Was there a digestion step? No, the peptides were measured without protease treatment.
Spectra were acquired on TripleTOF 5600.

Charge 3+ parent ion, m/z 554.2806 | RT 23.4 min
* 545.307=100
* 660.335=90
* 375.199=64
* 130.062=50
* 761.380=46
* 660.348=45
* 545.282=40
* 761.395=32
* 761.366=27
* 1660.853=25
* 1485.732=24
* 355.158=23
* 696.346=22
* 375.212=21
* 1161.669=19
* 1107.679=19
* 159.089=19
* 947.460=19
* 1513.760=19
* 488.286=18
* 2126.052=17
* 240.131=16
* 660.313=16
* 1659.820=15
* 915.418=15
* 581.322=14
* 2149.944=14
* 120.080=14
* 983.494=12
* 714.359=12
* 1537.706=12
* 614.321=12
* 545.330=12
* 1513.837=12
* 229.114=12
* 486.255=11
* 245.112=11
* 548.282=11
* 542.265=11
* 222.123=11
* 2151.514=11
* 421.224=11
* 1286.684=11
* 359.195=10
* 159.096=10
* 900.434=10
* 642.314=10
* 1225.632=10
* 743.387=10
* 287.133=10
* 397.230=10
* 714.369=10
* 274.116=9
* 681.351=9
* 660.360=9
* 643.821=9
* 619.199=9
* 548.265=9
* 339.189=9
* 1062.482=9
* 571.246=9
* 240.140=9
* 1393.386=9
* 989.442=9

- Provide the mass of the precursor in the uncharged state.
  1659.820 Da = 3 × (m/z − 1.00728).

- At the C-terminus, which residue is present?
  The residue is glutamate (E).

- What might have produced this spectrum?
  EKDLIDWTDGIARE
Certainty: 99%

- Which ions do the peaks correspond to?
  545.307 y5
660.335 y6
375.199 y3
761.380 y7
355.158 b3-H2O
696.346 b6-H2O
159.089 imm. W
947.460 y8
1513.760 b13
488.286 y4
240.131 b2-H2O
581.322 b5-H2O
983.494 b8-H2O
229.114 int DL
486.255 b4
548.282 precursor-H2O+++
900.434 b7
642.314 y6-H2O
743.387 y7-H2O
287.133 y2-NH3
714.369 b6
643.821 b11++
1062.482 y9

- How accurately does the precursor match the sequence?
  The mass error is +5.7 ppm, as the calculated m/z is 554.2774.

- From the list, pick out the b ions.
  b4, b6, b7, b11 and b13.